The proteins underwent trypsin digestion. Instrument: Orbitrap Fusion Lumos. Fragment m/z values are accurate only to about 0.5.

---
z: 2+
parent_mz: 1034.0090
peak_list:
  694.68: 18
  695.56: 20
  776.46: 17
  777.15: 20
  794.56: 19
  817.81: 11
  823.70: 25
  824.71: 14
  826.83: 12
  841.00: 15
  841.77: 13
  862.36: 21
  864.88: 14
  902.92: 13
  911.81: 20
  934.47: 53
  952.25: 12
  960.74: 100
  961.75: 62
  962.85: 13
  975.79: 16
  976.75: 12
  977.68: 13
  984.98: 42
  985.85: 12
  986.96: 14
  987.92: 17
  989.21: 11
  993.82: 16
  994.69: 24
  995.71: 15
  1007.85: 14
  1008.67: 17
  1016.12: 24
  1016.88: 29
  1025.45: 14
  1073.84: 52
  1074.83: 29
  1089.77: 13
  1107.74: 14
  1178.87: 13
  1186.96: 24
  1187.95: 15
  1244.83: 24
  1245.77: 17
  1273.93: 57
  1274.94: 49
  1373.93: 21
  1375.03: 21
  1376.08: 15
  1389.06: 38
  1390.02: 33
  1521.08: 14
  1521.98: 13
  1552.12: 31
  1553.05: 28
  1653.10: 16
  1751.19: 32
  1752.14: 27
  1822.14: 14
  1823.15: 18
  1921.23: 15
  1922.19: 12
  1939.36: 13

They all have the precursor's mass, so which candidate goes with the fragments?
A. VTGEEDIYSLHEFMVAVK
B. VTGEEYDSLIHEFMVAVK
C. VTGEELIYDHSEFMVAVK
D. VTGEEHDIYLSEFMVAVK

B, peptide VTGEEYDSLIHEFMVAVK. The counts of b and y ions that match are 17 for A, 21 for B, 14 for C and 15 for D.

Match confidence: 99%
Fragment annotation:
- 694.68: y6
- 776.46: b7-H2O
- 794.56: b7
- 823.70: y7
- 824.71: y7+i
- 911.81: b16(2+)
- 960.74: y8
- 961.75: y8+i
- 994.69: b9
- 995.71: b9+i
- 1025.45: prec-H2O(2+)
- 1073.84: y9
- 1074.83: y9+i
- 1089.77: b10-H2O
- 1107.74: b10
- 1186.96: y10
- 1187.95: y10+i
- 1244.83: b11
- 1245.77: b11+i
- 1273.93: y11
- 1274.94: y11+i
- 1373.93: b12
- 1375.03: b12+i
- 1389.06: y12
- 1390.02: y12+i
- 1521.08: b13
- 1521.98: b13+i
- 1552.12: y13
- 1553.05: y13+i
- 1751.19: b15
- 1752.14: b15+i
- 1822.14: b16
- 1823.15: b16+i
- 1921.23: b17
- 1922.19: b17+i